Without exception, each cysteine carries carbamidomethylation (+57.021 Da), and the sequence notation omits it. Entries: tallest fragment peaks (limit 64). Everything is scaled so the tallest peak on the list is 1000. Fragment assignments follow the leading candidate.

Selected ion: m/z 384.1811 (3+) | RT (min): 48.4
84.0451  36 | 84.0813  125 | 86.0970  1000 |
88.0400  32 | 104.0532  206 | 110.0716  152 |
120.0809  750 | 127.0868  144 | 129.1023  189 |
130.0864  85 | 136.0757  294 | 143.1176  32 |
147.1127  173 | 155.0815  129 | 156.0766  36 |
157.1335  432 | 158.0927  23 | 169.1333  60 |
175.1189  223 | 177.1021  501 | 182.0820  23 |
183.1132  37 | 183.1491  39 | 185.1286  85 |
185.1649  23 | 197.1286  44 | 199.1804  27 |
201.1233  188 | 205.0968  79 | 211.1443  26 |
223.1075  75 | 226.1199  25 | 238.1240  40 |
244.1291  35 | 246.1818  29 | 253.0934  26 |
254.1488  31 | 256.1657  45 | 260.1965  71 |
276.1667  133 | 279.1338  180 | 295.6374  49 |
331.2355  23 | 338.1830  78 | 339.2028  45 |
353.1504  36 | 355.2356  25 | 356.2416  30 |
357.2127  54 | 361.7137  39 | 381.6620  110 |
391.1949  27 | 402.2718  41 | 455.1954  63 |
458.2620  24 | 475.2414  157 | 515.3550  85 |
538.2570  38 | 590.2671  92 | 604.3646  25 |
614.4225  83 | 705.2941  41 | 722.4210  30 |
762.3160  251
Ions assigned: 86.0970 immonium L/I; 120.0809 immonium F; 177.1021 internal GF-CO; 157.1335 a(2); 136.0757 immonium Y; 762.3160 y(6); 175.1189 y(1); 475.2414 y(3); 110.0716 immonium H; 381.6620 y(6)++; 590.2671 y(4); 185.1286 b(2); 205.0968 internal GF; 338.1830 y(2); 455.1954 y(7)++; 295.6374 y(4)++; 705.2941 y(5); 238.1240 y(3)++; 353.1504 y(5)++; 88.0400 immonium D; 253.0934 internal DH; 158.0927 y(1)-NH3
Best hit: ALGFGDDHYR
Certainty: near certain, 99%
Molecular formula: C51H71N15O16
Mass error: +1.0 ppm
Matched intensity: 62%
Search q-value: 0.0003

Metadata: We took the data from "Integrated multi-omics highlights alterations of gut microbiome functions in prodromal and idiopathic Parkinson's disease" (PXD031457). Conditions of this sample: organism: human gut metagenome; material: feces. The protease here was trypsin. Acquisition instrument: Q Exactive HF.